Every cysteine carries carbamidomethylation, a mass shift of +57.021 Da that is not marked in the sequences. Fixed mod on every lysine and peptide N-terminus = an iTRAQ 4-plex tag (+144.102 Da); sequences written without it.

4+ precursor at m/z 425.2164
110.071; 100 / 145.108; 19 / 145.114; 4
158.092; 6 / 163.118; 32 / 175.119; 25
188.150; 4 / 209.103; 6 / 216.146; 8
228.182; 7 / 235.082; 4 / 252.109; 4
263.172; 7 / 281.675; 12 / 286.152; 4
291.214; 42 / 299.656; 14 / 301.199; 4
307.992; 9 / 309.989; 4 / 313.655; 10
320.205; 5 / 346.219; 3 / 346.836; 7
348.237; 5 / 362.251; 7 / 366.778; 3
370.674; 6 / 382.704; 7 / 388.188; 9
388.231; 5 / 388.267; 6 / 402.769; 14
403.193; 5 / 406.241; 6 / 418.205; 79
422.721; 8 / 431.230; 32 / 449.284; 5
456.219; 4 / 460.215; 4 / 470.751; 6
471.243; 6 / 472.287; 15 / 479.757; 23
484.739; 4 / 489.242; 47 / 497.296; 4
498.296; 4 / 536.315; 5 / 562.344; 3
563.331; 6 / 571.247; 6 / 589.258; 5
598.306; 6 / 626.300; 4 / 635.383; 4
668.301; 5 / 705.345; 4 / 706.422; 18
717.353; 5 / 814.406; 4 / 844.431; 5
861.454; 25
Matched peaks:
110.071 → imm H
145.108 → whole tag
188.150 → a1
209.103 → AH internal
216.146 → b1
252.109 → HN internal
281.675 → y3++
291.214 → y1
313.655 → b5++
370.674 → b6++
382.704 → y5++
388.231 → y2-H2O
406.241 → y2
418.205 → b3
422.721 → y6-NH3++
431.230 → y6++
456.219 → PSDR internal
470.751 → y7-H2O++
471.243 → y7-NH3++
479.757 → y7++
489.242 → b4
562.344 → y3
571.247 → PSDRD internal
598.306 → a5
626.300 → b5
668.301 → PPSDRD internal
844.431 → y6-NH3
861.454 → y6
Top candidate: ASN[Deamidated]AHNPPSDRDK [90%]
Calculated mass: 1696.8372 Da | Precursor mass error: -0.4 ppm | Matched intensity: 64% | Cleavages seen: 10 of 12 | Order not shown by the fragments: S2-N3, S9-D10

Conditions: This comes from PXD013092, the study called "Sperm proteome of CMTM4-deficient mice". Material from Mus musculus was analysed. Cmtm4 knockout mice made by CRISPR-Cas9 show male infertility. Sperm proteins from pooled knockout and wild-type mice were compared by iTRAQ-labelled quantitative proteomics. Proteins were cut into peptides with trypsin. Instrument used: Q Exactive.